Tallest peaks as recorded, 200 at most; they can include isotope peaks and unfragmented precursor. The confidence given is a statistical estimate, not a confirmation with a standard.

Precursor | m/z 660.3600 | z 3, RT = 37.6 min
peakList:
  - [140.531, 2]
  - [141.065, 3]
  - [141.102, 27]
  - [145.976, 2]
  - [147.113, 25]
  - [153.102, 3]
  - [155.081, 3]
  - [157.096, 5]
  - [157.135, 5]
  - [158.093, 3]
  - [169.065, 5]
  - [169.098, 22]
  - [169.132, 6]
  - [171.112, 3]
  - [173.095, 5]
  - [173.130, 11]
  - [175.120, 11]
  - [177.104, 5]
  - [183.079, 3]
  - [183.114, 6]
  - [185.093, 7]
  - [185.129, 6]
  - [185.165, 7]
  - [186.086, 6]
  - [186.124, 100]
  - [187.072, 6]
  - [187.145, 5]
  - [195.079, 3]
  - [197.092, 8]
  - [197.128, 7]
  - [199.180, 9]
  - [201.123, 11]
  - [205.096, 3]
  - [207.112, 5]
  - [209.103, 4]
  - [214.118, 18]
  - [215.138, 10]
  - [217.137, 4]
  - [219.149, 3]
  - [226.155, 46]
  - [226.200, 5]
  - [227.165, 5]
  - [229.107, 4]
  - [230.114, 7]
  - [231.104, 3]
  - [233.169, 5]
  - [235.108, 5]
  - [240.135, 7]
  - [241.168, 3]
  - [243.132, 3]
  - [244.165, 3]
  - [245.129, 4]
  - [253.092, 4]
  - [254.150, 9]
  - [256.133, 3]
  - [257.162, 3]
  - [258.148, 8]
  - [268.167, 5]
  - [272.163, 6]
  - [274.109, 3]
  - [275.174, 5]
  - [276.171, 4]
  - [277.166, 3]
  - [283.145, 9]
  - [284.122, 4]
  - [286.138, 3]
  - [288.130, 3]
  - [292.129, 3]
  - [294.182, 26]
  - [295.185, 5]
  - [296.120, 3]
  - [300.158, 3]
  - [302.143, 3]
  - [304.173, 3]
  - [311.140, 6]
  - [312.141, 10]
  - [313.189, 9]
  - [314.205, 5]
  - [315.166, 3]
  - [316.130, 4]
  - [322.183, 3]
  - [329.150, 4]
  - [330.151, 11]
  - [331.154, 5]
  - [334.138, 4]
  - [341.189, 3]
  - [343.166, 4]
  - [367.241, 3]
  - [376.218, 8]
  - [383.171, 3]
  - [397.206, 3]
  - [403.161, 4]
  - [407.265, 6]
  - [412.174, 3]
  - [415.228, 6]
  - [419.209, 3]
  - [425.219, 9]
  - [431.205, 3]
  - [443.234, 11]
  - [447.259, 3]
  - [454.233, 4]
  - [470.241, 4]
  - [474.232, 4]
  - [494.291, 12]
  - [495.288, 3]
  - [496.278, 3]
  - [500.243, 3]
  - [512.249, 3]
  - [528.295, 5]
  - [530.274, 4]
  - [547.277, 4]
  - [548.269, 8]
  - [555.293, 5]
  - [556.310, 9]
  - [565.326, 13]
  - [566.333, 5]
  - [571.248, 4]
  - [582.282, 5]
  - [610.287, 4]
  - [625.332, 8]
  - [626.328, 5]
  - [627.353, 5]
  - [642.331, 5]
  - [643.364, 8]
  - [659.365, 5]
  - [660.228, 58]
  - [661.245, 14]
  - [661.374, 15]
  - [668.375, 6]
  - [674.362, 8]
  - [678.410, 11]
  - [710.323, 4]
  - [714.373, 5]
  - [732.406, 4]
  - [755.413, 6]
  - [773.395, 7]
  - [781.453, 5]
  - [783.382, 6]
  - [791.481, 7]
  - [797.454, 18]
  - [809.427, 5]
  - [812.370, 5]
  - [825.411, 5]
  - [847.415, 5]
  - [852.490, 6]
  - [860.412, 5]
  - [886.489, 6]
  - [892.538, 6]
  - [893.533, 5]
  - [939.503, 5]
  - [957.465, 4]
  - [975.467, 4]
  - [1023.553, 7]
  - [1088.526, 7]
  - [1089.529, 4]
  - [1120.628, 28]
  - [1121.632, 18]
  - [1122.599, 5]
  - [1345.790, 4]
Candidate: NVEGFSPKPMTLLASLFK
Estimated probability: 0.99
Alternative assignments: none
Chemical formula: C92H147N21O25S; Calculated monoisotopic mass: 1978.0598 Da; Precursor mass error: -0.8 ppm; Source protein: CCA tRNA nucleotidyltransferase 1, mitochondrial (Trnt1, Q8K1J6); Residues: 284-301; Organism: Mus musculus
Labelled peaks:
a2 186.124
y10 1120.628
y2 294.182
y1 147.113
b2 214.118
y10 iso1 1121.632
y5 565.326
y4 494.291
int. PMT 330.151
int. PMTL 443.234
y6 678.410
int. SPK 313.189
b2-17 197.092
int. PKPMTL 668.375
y3 407.265
y8 892.538
y14-18(2+) 781.453
int. PMTLLA 627.353
y2 iso1 295.185
y5 iso1 566.333
int. PMT iso1 331.154
int. PKPMT 555.293
b12-18(2+) 642.331
b9-17(2+) 470.241
int. EGF 334.138
b3 343.166
y2-18 276.171
y12 1345.790
int. EGF-18 316.130
int. VEG 286.138
int. GFS 292.129
a3 315.166

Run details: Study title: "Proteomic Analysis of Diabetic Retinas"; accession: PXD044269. The sample was prepared from Mus musculus. For digestion, trypsin was used. Acquired on LTQ Orbitrap Velos with HCD.